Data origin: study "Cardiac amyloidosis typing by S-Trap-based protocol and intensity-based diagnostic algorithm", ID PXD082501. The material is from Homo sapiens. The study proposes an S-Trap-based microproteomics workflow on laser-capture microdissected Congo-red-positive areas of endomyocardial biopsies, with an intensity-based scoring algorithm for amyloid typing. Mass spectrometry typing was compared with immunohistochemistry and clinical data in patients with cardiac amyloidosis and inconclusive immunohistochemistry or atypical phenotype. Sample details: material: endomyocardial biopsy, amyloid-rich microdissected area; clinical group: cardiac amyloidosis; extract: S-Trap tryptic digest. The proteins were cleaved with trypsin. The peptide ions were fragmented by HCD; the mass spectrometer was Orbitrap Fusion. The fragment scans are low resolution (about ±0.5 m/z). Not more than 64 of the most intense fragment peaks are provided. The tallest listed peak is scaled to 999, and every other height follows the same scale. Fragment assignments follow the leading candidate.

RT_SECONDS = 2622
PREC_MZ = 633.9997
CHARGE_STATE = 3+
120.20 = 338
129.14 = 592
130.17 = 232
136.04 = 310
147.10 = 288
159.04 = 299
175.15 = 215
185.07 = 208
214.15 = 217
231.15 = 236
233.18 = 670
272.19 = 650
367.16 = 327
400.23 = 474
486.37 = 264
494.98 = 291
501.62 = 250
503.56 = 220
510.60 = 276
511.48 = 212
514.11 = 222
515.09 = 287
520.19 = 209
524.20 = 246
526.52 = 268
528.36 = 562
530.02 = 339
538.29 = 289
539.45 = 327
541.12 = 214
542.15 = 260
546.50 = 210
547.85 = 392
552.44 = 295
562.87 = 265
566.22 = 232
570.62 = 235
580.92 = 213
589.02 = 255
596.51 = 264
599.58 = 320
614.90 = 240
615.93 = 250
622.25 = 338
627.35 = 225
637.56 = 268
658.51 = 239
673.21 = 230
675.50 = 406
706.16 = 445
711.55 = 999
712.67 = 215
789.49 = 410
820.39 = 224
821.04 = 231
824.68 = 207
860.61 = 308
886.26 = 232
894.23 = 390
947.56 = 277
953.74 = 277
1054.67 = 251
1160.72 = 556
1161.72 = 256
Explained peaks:
175.15  y1
272.19  y2
400.23  y3
528.36  y4
675.50  y5
789.49  y6
860.61  y7
947.56  y8
552.44  y9++
1160.72  y10
580.92  y10++
637.56  y11++
706.16  y12++
820.39  y14++
894.23  y15++
596.51  y15+++
627.35  b5
658.51  y5-NH3
233.18  a2
120.20  imm F
1161.72  y10 iso1
Suggested sequence: LFDNHLGK[+27.9949]SANFQKPR
Match confidence: 85%
PTMs: formylation on K8
Chemical formula: C85H130N26O24
Monoisotopic mass: 1898.9751 Da
Error: +1.1 ppm
Explained intensity: 39%
Cleavages seen: 14 of 15
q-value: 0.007
Precursor neutral mass: 1898.977 Da